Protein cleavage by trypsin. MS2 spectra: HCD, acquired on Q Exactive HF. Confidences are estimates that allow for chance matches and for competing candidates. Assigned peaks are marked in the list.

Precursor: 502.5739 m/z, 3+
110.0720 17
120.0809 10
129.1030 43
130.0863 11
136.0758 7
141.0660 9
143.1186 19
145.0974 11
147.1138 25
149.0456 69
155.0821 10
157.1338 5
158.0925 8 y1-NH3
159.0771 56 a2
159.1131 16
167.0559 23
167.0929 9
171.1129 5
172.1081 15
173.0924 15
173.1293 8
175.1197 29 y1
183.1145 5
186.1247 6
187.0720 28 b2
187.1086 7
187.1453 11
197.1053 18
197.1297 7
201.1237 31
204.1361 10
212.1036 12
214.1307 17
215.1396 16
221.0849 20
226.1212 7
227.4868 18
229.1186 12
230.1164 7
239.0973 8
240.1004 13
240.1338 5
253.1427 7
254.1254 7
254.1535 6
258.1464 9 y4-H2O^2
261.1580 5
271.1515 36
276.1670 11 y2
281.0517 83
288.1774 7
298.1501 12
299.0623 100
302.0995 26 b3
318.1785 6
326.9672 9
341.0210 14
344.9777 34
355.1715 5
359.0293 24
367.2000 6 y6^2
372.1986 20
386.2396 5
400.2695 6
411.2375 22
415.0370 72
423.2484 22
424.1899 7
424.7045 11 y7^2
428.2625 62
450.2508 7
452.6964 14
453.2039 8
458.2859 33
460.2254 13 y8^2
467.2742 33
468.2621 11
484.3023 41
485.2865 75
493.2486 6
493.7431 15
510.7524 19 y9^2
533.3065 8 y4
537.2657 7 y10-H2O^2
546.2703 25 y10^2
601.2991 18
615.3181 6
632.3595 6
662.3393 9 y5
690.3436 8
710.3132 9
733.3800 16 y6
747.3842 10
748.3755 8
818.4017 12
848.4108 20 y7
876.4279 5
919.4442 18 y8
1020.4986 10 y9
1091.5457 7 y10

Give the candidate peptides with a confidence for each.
{"DADIATADAEKETR": "99%"}

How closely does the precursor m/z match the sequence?
Using the theoretical m/z of 502.5741, one obtains an error of -0.4 ppm.

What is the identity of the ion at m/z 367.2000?
The ion at m/z 367.2000 is y6^2, corresponding to the last 6 residues (AEKETR), charge 2+.